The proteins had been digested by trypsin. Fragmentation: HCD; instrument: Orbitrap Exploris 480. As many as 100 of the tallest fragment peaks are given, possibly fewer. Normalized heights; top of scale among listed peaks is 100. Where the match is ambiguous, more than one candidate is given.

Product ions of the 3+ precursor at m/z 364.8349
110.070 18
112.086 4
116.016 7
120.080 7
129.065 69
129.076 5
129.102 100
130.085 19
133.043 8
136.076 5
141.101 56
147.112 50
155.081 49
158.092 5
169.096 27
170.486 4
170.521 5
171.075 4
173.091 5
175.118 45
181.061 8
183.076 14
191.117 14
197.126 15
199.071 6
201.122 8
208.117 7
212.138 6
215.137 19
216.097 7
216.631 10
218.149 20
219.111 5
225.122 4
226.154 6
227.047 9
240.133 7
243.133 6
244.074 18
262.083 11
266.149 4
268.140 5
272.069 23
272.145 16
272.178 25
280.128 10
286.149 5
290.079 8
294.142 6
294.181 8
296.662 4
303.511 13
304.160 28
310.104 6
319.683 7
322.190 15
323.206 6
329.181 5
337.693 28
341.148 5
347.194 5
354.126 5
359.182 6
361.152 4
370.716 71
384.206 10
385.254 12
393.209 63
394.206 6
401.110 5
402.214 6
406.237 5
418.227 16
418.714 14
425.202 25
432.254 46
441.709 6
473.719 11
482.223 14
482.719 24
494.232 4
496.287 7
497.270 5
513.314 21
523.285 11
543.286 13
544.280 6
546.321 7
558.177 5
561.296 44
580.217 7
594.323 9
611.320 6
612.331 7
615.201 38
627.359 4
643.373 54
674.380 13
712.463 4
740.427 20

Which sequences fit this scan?
EC[Carbamidomethyl]ELEKER
Assignment confidence: 0.99

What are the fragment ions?
112.086  imm. R-NH3
133.043  imm. C(cam)
158.092  y1-NH3
175.118  y1
208.117  y3-NH3++
216.631  y3++
262.083  a2
272.069  b2-H2O
272.145  y4-H2O++
286.149  y2-H2O
290.079  b2
304.160  y2
329.181  y5-NH3++
337.693  y5++
393.209  y6-H2O++
401.110  b3-H2O
402.214  y6++
432.254  y3
473.719  y7-NH3++
543.286  y4-H2O
561.296  y4
674.380  y5

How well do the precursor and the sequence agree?
The mass error is -8.1 ppm, as the calculated m/z is 364.8379.

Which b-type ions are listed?
b2.

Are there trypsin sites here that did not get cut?
Yes; the enzyme missed 1, after K6.

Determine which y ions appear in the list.
y1, y2, y3, y4, y5 and y6.